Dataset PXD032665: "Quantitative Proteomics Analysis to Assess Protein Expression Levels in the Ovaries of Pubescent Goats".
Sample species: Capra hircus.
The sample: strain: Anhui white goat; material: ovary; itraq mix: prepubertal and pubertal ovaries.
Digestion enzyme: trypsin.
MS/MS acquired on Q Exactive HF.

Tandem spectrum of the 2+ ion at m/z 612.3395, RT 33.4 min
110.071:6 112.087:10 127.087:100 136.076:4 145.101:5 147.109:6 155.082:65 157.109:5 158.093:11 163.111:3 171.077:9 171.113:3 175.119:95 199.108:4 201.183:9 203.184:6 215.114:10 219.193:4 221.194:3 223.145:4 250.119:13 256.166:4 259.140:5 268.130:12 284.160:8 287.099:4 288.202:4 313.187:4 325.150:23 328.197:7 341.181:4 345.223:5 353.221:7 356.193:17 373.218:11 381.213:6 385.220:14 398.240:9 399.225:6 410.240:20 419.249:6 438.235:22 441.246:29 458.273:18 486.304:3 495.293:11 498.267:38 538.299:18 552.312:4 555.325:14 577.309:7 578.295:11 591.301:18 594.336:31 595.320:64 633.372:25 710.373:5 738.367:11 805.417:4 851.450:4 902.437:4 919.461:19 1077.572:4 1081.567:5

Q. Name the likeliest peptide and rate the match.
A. {"(itraq8)-NGDFLPTR": "98%"}

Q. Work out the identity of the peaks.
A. 175.12 is y1; 373.22 is y3; 486.30 is y4; 633.37 is y5; 805.42 is y7; 419.25 is b1; 591.30 is b3; 738.37 is b4; 851.45 is b5; 157.11 is y1-H2O; 158.09 is y1-NH3; 259.14 is y2-NH3; 356.19 is y3-NH3; 458.27 is b2-H2O; 710.37 is a4; 112.09 is imm R-NH3

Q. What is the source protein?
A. 26S proteasome non-ATPase regulatory subunit 4 (PIP5K1A, A0A8C2NHB8), residues 542 to 549 (other genes whose proteins hold it: 1).

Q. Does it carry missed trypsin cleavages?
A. Count: 0.

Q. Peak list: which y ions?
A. y1, y3, y4, y5 and y7.

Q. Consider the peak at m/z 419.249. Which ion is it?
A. Assignment for m/z 419.249: b1, i.e. the first residue (N), charge 1+.